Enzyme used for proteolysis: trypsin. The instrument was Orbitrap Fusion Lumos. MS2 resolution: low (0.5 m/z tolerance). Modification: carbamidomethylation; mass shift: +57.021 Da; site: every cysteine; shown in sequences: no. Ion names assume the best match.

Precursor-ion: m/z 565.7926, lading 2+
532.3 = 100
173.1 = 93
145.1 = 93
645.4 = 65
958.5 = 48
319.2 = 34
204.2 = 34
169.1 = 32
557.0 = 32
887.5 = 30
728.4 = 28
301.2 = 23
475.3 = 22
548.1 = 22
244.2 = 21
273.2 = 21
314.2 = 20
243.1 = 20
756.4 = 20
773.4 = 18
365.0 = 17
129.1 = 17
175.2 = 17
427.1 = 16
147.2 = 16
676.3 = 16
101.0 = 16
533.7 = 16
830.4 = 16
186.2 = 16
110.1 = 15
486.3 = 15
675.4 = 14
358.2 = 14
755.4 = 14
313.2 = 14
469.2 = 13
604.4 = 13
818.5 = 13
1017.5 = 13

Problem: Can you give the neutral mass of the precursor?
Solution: The calculation (m/z − 1.00728) × 2 returns 1129.571 Da.

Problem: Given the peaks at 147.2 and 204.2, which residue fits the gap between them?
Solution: It works out to 57.0, which fits glycine (G) (residue mass 57.0).

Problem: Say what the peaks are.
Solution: 147.2 = y1 | 204.2 = y2 | 319.2 = y3 | 475.3 = y5 | 532.3 = y6 | 645.4 = y7 | 773.4 = y8 | 887.5 = y9 | 958.5 = y10 | 173.1 = b2 | 244.2 = b3 | 358.2 = b4 | 486.3 = b5 | 129.1 = y1-H2O | 186.2 = y2-H2O | 301.2 = y3-H2O | 314.2 = y7-H2O²⁺ | 755.4 = y8-H2O | 469.2 = b5-NH3 | 145.1 = a2 | 557.0 = precursor-H2O²⁺

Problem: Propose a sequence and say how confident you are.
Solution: TAANQLGGVDGK (very high)

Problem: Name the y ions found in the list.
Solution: y1, y2, y3, y5, y6, y7, y8, y9 and y10.

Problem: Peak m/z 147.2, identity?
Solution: m/z 147.2 is due to y1, that is, the last residue (K), charge 1+.

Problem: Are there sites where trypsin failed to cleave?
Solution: None were missed.